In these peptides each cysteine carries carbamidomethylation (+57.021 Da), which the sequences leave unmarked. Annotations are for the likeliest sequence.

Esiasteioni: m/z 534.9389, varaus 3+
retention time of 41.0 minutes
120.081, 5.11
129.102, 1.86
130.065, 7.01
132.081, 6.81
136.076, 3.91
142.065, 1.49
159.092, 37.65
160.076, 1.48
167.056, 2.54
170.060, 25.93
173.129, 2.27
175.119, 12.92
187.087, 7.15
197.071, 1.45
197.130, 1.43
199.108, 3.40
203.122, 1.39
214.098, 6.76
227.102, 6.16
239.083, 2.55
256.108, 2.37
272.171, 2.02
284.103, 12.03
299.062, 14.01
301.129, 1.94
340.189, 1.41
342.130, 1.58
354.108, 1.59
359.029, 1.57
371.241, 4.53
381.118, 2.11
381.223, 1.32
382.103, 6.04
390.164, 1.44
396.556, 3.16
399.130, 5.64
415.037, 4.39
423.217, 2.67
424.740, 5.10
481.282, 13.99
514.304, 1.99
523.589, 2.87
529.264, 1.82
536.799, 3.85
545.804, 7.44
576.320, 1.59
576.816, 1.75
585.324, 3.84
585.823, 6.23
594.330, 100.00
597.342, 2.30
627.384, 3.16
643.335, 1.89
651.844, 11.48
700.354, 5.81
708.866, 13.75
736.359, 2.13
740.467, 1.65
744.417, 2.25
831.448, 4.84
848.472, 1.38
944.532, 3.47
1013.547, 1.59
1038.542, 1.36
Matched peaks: 175.119: y1 +R, 371.241: y3 +PV, 381.223: y6(2+) +FSR, 848.472: y7 +S, 424.740: y7(2+), 481.282: y8(2+) +L, 545.804: y9(2+) +E, 594.330: y10(2+) +P, 396.556: y10(3+), 651.844: y11(2+) +D, 708.866: y12(2+) +N, 301.129: b2 +WN, 597.342: y5-NH3, 744.417: y6-NH3, 831.448: y7-NH3, 944.532: y8-NH3, 536.799: y9-H2O(2+), 585.324: y10-H2O(2+), 585.823: y10-NH3(2+), 643.335: y11-NH3(2+), 700.354: y12-NH3(2+), 284.103: b2-NH3, 399.130: b3-NH3, 529.264: prec-NH3(3+), 197.130: internal PV, 199.108: internal PE-CO, 227.102: internal PE, 340.189: internal PEL, 342.130: internal DPE, 120.081: imm(F), 159.092: imm(W)
Likeliest peptide: WNDPELSFSRPVR
Confidence: 99%
Molecular formula: C72H107N21O21; Precursor mass error: -0.1 ppm; Explained intensity: 69%; Bond coverage: 9 of 12; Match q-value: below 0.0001; Order not fixed by the main ion series: F8-R10, P11-V12

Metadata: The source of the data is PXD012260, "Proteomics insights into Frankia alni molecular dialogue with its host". The sample was sourced from Frankia alni ACN14a. The proteins had been digested by trypsin. Mass spectrometer used: Q Exactive.